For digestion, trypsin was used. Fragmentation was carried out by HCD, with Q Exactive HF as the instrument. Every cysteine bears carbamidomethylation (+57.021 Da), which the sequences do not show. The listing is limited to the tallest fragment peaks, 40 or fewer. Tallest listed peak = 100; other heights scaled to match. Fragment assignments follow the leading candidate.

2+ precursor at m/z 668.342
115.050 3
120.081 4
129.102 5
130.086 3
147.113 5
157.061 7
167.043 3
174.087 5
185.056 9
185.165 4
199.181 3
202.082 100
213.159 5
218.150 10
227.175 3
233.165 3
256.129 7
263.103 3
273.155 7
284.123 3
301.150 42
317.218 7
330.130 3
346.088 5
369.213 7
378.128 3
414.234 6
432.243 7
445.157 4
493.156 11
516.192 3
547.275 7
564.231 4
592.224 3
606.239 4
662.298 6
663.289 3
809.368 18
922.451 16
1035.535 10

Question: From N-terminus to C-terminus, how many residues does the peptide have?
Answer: A total of 12 residues.

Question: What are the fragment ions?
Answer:
m/z 147.113: y1
m/z 218.150: y2
m/z 317.218: y3
m/z 432.243: y4
m/z 547.275: y5
m/z 662.298: y6
m/z 809.368: y7
m/z 922.451: y8
m/z 1035.535: y9
m/z 202.082: b2
m/z 301.150: b3
m/z 414.234: b4
m/z 129.102: y1-H2O
m/z 130.086: y1-NH3
m/z 185.056: b2-NH3
m/z 284.123: b3-NH3
m/z 174.087: a2
m/z 273.155: a3
m/z 185.165: internal VL-CO
m/z 199.181: internal LL-CO
m/z 213.159: internal VL
m/z 227.175: internal LL
m/z 263.103: internal FD
m/z 330.130: internal DDV
m/z 346.088: internal DDD
m/z 378.128: internal FDD
m/z 445.157: internal DDDV
m/z 493.156: internal FDDD
m/z 120.081: immonium F

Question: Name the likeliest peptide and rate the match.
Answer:
1) SNVLLFDDDVAK: confident, 99%

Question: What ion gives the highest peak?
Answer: m/z 202.082 represents b2, namely the first 2 residues (SN), charge 1+.